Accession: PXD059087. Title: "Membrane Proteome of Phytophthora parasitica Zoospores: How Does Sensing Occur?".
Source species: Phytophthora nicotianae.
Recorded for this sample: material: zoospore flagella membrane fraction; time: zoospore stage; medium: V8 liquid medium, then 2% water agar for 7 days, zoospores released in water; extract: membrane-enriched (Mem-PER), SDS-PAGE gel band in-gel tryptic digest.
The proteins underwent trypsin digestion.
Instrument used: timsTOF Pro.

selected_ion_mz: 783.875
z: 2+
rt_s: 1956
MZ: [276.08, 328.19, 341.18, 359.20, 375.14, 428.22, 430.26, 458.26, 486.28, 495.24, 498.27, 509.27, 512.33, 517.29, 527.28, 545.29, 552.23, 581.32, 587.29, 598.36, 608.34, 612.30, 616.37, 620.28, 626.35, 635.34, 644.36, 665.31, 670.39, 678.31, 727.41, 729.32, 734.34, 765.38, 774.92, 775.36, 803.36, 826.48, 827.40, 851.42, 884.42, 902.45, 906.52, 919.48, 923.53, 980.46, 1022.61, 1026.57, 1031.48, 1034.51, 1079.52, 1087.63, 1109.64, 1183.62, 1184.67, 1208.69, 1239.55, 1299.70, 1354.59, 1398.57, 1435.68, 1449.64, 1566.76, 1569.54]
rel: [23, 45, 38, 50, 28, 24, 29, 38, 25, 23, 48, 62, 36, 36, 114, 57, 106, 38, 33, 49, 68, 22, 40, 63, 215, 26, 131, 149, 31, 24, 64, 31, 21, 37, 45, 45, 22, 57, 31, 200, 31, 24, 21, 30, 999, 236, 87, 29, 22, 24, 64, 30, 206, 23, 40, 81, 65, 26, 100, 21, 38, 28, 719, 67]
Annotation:
328.19: b3
375.14: DC[Carbamidomethyl]V internal
552.23: y4
587.29: b5
620.28: y10++
665.31: y5
734.34: y12++
775.36: p-NH3++
803.36: b7
851.42: y7
884.42: b8-H2O
980.46: y8
1079.52: y9
1239.55: y10
1354.59: y11
1449.64: y12-H2O
Proposed sequence: VIDC[Carbamidomethyl]VESVLNC[Carbamidomethyl]MK (99%)
Molecular formula: C64H111N17O22S3
Calculated mass: 1565.7252 Da
Share of listed intensity explained: 24%
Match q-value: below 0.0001
Measured neutral mass: 1565.735 Da
Residues whose order the peaks leave open: N10-K13
Probable second peptide in the scan: TGSIVSVPVGPEVLGR [z=2] - b5 458.26, b6 545.29, b7 644.36, y6 670.39, y7 727.41, y8 826.48, y9 923.53, y10 1022.61, y11 1109.64